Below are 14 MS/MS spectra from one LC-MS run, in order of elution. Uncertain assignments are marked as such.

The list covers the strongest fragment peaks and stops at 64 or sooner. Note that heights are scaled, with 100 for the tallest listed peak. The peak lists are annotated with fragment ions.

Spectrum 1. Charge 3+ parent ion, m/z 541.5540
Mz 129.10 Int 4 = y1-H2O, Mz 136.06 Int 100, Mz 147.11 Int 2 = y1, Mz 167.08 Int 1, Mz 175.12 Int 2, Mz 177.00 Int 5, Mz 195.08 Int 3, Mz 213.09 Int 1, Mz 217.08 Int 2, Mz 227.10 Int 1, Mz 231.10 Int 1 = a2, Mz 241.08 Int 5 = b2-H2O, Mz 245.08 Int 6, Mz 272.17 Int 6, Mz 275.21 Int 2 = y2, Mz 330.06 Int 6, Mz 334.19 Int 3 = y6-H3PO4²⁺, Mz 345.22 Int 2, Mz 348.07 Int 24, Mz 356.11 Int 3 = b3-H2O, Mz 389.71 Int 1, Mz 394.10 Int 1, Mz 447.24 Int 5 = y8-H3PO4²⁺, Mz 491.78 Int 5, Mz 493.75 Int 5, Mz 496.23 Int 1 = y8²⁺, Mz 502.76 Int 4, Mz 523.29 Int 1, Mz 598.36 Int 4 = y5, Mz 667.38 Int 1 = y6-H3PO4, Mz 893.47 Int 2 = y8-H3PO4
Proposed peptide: EEDEEPES[Phospho]PPEKK, probability 90%
PTMs: phosphorylation on S8 | Error: +0.3 ppm | Share of listed intensity explained: 16% | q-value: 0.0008 | Stretches of unproven order: E1-E5, P6-S8, P9-E11

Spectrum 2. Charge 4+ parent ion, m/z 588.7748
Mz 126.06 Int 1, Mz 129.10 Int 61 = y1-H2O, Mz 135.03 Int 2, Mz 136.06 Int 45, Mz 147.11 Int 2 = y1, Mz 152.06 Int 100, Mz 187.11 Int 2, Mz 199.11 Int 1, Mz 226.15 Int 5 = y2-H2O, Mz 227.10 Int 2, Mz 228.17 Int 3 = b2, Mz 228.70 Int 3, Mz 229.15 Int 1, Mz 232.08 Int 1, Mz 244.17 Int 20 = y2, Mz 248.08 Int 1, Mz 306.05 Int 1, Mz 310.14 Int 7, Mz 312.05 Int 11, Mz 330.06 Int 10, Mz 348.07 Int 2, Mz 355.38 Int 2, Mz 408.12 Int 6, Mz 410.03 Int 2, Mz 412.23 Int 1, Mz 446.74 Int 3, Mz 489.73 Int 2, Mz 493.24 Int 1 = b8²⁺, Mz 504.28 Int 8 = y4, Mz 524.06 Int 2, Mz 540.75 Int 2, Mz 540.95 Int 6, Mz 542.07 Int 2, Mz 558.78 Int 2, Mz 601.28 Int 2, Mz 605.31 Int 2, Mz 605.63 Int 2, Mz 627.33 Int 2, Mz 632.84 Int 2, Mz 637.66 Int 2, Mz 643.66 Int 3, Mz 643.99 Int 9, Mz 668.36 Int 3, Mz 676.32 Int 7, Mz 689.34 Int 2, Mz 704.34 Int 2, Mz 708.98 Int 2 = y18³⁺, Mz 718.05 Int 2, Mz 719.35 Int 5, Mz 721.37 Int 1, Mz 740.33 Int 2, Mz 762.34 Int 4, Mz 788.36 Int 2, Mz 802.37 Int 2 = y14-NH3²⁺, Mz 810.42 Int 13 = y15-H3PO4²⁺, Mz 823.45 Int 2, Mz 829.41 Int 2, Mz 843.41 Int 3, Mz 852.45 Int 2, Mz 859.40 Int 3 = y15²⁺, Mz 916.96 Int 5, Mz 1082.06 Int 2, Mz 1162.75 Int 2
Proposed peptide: VKPET[Phospho]PPRQSHSGSIS[Phospho]PYPK, probability 65% or VKPET[Phospho]PPRQSHSGS[Phospho]ISPYPK, probability 10% or VKPET[Phospho]PPRQSHS[Phospho]GSISPYPK, probability 5% or VKPET[Phospho]PPRQS[Phospho]HSGSISPYPK, probability 5%
The peaks do not settle the modification site.

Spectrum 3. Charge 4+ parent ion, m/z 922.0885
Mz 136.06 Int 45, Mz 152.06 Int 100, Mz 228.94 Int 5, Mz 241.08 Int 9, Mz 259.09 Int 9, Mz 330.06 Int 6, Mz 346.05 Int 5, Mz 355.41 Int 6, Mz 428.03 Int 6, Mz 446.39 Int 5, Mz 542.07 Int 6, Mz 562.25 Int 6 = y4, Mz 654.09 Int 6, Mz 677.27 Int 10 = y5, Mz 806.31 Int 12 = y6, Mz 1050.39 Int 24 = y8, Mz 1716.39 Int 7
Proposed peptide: M[Oxidation]HNLHGTKPPPS[Phospho]EGS[Phospho]DEEEEEEDEEDEEER, probability 25% or M[Oxidation]HNLHGT[Phospho]KPPPS[Phospho]EGSDEEEEEEDEEDEEER, probability 15% or M[Oxidation]HNLHGT[Phospho]KPPPSEGS[Phospho]DEEEEEEDEEDEEER, probability 15%
The peaks do not settle the modification site.

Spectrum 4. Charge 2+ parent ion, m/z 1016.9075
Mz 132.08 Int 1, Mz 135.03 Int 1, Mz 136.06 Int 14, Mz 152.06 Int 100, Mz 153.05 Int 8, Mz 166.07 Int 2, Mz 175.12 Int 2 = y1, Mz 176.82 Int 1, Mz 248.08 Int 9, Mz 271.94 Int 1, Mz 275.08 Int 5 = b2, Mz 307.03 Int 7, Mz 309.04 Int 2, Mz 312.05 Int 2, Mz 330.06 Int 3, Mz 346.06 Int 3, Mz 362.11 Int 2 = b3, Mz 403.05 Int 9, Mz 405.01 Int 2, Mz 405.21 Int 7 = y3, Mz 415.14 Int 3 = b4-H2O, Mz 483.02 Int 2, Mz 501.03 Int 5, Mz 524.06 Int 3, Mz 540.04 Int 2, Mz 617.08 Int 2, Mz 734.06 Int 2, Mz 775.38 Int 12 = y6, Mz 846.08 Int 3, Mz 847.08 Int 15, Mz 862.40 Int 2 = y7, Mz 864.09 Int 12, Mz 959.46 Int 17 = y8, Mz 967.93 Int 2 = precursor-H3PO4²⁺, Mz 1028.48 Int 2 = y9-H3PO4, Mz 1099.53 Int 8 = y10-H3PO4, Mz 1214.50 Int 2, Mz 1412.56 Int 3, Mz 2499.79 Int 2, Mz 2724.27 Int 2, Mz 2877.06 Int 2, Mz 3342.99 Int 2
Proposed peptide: NC[Carbamidomethyl]SASTSQAS[Phospho]PSPC[Carbamidomethyl]ITER, probability 98%
PTMs: carbamidomethylation on C2, phosphorylation on S10 and carbamidomethylation on C14 | Error: -1.1 ppm | Share of listed intensity explained: 21% | Stretches of unproven order: N1-C2, A4-S10, P13-I15, T16-E17

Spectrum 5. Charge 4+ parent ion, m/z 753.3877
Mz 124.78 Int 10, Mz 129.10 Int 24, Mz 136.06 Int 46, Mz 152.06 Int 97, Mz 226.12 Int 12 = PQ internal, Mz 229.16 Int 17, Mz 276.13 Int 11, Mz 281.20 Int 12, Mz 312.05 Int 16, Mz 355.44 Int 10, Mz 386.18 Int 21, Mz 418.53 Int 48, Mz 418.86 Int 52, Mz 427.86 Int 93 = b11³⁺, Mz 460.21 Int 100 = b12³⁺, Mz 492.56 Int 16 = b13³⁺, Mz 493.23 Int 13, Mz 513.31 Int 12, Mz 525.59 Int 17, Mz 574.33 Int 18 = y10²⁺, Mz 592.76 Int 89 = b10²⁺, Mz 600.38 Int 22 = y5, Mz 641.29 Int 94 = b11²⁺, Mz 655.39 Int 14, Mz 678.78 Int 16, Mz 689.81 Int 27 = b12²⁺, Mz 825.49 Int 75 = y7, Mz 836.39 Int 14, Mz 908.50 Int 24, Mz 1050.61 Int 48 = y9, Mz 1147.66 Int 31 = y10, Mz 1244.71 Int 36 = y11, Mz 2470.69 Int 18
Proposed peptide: VISHDRDS[Phospho]PPPPPPPPPPPQPQPSLKR, probability 75% or VIS[Phospho]HDRDSPPPPPPPPPPPQPQPSLKR, probability 15%
The peaks do not settle the modification site.

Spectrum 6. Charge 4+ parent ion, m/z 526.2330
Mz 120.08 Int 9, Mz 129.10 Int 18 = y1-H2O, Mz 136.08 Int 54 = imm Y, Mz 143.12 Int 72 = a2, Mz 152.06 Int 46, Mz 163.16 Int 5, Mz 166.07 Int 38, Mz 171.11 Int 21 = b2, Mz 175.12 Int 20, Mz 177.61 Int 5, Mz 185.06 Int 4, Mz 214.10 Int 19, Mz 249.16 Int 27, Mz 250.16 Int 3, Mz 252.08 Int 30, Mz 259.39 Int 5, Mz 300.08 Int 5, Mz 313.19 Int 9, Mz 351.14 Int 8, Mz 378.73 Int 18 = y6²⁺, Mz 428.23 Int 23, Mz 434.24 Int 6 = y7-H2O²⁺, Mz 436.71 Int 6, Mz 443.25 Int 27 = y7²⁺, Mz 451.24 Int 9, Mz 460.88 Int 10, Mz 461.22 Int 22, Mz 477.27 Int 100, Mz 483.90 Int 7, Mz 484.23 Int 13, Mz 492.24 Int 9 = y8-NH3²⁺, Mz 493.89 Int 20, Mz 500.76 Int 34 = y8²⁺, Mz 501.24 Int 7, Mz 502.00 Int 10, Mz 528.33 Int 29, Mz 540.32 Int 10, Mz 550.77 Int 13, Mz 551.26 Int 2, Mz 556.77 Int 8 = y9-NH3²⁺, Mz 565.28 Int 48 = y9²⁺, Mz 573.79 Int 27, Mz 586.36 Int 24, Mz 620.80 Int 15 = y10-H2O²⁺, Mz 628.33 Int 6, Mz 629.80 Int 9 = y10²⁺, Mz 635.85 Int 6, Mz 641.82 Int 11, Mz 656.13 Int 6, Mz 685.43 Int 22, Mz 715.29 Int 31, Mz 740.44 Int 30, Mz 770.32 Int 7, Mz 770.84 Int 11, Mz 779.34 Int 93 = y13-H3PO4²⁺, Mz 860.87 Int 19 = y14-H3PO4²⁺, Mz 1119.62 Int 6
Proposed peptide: GLLYDS[Phospho]DEEDEERPARK, probability 98%
PTMs: phosphorylation on S6 | Error: +1.3 ppm | Share of listed intensity explained: 39% | Stretches of unproven order: G1-L2, L3-D7, E12-K17

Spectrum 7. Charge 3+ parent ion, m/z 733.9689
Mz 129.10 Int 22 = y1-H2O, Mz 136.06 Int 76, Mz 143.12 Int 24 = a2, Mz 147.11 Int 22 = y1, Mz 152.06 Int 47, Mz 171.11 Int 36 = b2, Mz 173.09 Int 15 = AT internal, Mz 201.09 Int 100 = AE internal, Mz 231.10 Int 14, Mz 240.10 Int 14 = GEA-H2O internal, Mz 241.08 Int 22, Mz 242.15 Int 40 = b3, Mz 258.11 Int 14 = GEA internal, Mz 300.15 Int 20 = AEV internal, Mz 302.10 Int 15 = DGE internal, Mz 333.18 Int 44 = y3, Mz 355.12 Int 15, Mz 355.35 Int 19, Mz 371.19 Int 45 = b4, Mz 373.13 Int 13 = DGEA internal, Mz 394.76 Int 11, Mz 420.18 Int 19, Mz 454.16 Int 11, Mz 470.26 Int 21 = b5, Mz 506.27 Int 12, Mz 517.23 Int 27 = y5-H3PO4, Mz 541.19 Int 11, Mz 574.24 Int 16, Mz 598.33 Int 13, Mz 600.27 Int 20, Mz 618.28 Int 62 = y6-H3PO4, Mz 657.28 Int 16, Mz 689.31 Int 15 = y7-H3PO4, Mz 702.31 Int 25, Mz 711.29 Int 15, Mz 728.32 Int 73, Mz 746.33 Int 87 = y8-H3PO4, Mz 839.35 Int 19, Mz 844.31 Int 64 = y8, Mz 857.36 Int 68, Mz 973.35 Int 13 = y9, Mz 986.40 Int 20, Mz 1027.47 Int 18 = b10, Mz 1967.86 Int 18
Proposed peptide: GLAEVQQDGEAEEGATS[Phospho]DGEK, probability 95%
PTMs: phosphorylation on S17 | Error: -0.2 ppm | Share of listed intensity explained: 57% | Stretches of unproven order: G1-L2, Q6-E10, A11-E12, G14-D18, G19-E20

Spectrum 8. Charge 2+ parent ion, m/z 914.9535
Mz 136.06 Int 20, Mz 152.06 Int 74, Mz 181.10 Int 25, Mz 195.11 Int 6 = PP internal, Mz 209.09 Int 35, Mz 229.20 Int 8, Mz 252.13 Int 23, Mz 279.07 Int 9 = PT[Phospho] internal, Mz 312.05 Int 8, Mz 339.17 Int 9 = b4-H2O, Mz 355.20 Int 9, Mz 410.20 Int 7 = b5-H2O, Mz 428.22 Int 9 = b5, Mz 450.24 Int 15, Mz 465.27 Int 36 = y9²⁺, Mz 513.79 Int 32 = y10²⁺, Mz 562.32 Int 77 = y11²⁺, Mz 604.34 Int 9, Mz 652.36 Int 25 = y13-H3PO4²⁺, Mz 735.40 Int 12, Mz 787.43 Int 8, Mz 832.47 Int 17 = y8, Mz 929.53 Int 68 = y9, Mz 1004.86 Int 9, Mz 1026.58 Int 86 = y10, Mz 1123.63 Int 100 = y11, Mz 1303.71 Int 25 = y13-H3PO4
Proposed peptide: SAPTAPT[Phospho]PPPPPPPATPR, probability 90%
PTMs: phosphorylation on T7 | Error: +0.2 ppm | Share of listed intensity explained: 67% | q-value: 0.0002 | Stretches of unproven order: S1-A5, P6-T7, P11-R18

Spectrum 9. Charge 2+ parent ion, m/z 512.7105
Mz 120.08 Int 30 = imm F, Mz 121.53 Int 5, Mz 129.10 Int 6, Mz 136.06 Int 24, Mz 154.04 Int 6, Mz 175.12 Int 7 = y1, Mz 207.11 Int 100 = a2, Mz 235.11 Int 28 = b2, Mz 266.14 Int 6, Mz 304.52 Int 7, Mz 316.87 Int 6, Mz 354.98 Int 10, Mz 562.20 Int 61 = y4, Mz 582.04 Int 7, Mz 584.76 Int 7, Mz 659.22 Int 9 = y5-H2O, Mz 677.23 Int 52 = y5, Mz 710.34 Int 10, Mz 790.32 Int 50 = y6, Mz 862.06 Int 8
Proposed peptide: SFLDSGY[Phospho]R, probability 99%
PTMs: phosphorylation on Y7 | Error: +0.2 ppm | Share of listed intensity explained: 77% | Stretches of unproven order: S1-F2, S5-Y7

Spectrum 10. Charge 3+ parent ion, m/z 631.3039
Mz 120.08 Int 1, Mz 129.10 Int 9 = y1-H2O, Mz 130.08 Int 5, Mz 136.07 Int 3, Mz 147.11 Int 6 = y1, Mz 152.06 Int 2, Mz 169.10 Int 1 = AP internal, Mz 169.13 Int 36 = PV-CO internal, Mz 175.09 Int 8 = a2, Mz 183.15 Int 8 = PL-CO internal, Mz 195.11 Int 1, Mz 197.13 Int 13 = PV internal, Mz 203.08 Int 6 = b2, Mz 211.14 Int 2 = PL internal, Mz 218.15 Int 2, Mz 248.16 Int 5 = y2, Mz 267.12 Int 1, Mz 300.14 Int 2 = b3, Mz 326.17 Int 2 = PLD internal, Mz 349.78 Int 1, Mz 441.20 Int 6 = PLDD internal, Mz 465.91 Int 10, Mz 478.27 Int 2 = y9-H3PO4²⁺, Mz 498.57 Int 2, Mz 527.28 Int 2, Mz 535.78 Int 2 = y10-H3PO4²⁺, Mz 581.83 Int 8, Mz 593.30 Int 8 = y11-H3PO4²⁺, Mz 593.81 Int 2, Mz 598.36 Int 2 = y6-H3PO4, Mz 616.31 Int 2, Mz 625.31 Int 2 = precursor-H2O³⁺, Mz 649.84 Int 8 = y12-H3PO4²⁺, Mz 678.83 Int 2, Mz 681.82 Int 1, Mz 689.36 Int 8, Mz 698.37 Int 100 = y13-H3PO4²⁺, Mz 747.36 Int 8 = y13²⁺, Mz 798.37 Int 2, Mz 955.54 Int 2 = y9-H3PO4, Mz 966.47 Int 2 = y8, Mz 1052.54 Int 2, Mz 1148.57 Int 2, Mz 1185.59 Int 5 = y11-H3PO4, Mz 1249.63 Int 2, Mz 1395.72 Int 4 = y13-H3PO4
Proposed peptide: MAPVPLDDSNRPAS[Phospho]LTK, probability 85% or MAPVPLDDS[Phospho]NRPASLTK, probability 10%
The peaks do not settle the modification site.
PTMs: phosphorylation on S14 | Error: -0.6 ppm | Share of listed intensity explained: 81% | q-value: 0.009 | Stretches of unproven order: M1-A2, P5-S9, N10-L15

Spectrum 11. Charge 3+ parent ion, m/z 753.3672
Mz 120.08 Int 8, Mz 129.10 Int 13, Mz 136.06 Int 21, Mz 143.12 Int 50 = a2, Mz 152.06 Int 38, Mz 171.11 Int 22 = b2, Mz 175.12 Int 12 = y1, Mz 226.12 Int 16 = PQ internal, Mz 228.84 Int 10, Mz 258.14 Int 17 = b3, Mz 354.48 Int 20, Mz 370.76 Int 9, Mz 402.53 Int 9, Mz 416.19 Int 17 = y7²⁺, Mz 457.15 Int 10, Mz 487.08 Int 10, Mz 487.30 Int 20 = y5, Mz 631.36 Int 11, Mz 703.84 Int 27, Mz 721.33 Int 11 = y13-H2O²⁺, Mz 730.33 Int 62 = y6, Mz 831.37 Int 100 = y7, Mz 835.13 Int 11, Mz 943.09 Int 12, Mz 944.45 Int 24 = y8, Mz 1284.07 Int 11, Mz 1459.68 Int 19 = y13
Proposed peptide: AVSPQSTKPMAESITY[Phospho]AAVAR, probability 90%
PTMs: phosphorylation on Y16 | Error: -0.7 ppm | Share of listed intensity explained: 63% | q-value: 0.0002 | Stretches of unproven order: A1-V2, P4-K8, P9-S13, A17-A20

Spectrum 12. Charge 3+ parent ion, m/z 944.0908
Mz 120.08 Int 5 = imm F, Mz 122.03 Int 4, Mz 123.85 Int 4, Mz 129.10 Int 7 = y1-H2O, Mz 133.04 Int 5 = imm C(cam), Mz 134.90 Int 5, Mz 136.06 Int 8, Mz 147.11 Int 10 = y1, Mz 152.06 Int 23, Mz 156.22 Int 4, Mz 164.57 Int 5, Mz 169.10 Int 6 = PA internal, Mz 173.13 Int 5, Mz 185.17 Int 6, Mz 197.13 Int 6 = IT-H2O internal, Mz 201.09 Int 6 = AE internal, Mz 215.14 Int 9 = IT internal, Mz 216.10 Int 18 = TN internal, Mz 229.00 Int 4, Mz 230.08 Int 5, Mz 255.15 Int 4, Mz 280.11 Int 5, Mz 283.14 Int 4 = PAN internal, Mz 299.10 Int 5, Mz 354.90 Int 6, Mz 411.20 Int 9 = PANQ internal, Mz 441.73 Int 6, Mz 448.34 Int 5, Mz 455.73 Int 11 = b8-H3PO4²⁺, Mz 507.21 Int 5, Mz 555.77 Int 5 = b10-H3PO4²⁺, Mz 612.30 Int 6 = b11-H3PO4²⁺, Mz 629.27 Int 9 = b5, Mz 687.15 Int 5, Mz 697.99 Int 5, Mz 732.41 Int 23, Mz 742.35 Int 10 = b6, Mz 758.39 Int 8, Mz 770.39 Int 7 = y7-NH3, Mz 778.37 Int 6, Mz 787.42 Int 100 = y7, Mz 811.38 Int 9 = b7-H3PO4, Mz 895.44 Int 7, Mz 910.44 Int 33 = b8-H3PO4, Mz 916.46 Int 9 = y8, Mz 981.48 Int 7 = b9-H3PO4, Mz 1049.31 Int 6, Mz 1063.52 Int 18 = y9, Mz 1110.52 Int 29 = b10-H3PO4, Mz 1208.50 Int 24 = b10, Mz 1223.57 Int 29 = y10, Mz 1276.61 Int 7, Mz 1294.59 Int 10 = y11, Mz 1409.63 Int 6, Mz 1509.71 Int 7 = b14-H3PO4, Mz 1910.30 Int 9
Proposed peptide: AYHEQLS[Phospho]VAEITNAC[Carbamidomethyl]FEPANQMVK, probability 99%
PTMs: phosphorylation on S7 and carbamidomethylation on C15 | Error: +0.1 ppm | Share of listed intensity explained: 68% | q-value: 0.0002 | Stretches of unproven order: A1-Q5, S7-E10, I11-N13, P18-V23

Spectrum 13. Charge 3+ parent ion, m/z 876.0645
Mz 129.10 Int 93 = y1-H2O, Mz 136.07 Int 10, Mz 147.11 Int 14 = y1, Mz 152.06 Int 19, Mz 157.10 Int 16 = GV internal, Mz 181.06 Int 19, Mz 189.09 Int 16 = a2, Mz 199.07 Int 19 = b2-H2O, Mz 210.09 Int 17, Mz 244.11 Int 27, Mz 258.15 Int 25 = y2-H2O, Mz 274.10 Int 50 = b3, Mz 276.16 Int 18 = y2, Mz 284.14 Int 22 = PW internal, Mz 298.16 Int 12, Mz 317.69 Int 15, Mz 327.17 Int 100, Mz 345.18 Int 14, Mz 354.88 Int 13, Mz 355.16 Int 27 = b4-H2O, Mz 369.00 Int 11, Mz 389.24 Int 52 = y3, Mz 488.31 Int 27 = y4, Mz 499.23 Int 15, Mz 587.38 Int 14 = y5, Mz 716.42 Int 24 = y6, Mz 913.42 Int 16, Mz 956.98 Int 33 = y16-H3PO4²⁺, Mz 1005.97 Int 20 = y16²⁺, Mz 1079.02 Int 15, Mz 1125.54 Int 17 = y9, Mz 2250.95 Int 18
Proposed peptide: ESGVAGDPWKEETDT[Phospho]DLEVVLEK, probability 80% or ESGVAGDPWKEET[Phospho]DTDLEVVLEK, probability 10%
The peaks do not settle the modification site.

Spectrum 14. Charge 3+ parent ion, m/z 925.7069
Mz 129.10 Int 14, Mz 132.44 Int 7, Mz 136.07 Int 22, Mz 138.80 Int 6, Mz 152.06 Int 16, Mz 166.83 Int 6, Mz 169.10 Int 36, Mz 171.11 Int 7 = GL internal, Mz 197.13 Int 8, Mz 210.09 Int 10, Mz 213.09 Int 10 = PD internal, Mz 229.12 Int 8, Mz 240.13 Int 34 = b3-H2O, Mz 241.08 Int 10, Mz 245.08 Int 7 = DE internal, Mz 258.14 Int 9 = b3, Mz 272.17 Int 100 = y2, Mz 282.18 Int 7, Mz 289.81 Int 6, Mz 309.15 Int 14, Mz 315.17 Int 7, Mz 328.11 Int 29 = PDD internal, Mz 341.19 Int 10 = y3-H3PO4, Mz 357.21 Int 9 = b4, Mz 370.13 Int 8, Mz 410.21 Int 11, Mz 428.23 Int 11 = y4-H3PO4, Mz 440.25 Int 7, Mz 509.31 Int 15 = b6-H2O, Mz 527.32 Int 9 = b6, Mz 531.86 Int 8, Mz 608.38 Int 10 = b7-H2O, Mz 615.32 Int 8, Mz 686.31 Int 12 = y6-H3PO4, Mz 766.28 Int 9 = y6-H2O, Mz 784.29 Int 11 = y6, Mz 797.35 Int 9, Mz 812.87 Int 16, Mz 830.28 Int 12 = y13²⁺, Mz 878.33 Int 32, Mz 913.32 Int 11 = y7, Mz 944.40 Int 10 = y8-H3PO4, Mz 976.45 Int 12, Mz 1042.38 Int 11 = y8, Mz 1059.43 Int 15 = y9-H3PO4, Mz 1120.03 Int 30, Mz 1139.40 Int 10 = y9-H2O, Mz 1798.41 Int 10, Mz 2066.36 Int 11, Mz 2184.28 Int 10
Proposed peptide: GSLVGLVDYPDDEEEDEEEESS[Phospho]PR, probability 90%
PTMs: phosphorylation on S22 | Error: +0.8 ppm | Share of listed intensity explained: 51% | Stretches of unproven order: G1-L3, G5-L6, V7-D11, D12-D16, E19-S22, P23-R24

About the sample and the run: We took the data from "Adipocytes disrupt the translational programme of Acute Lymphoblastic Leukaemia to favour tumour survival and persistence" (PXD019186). The origin of the sample is Homo sapiens. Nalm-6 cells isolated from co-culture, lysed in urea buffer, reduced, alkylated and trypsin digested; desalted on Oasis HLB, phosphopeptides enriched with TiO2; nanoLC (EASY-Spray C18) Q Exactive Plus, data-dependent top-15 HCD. The sample: strain: Nalm-6; material: leukaemia cells isolated from co-culture; health: acute lymphoblastic leukaemia; medium: RPMI 1640 with 10% FBS; extract: phosphopeptides (TiO2 enrichment). Protein digestion was performed with trypsin.